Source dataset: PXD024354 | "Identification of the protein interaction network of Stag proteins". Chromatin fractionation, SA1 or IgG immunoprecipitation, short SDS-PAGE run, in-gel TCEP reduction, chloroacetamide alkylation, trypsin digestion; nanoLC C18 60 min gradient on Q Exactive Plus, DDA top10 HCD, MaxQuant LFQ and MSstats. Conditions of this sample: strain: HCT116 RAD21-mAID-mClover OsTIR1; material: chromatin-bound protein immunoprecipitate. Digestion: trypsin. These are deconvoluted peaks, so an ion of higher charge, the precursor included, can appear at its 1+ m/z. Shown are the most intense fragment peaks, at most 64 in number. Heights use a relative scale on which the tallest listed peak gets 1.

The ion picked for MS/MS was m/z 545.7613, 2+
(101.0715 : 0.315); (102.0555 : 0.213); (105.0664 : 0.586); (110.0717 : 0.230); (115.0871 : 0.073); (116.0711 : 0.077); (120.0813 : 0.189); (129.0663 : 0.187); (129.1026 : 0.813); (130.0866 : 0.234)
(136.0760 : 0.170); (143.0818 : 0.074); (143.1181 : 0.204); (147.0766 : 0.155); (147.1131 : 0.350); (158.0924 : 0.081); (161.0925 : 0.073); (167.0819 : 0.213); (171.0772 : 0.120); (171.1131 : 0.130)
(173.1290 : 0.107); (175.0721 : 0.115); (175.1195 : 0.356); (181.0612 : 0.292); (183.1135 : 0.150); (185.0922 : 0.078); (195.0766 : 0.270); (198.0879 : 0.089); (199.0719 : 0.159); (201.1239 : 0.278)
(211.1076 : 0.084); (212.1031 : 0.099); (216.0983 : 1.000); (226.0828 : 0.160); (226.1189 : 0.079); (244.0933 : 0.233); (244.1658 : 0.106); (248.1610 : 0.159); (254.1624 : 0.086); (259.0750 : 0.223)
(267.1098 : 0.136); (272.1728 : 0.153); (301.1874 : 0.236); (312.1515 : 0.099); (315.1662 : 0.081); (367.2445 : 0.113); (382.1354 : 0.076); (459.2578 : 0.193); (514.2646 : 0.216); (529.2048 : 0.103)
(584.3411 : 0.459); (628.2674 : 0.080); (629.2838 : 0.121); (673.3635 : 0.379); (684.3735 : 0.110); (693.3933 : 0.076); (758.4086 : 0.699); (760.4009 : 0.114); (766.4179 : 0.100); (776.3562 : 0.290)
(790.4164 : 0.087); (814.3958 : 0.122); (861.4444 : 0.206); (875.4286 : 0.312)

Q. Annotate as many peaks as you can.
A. y1 (147.1131) | y2 (248.1610) | y4 (514.2646) | y5 (629.2838) | y6 (776.3562) | y7 (875.4286) | b2 (216.0983) | b3 (315.1662) | y1-H2O (129.1026) | y1-NH3 (130.0866) | b2-H2O (198.0879) | b2-NH3 (199.0719) | internal-DHE (382.1354) | internal-FDHE (529.2048) | imm. Q (101.0715) | imm. E (102.0555) | imm. H (110.0717) | imm. F (120.0813)

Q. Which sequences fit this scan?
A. SQVFDHETK
How sure: 0.99

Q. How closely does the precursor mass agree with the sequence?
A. Calculation gives m/z 545.7618, hence an error of -1.0 ppm.

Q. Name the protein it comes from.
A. Probable RNA-binding protein 19 (RBM19, Q9Y4C8), residues 537 to 545.

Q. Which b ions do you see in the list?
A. b2 and b3.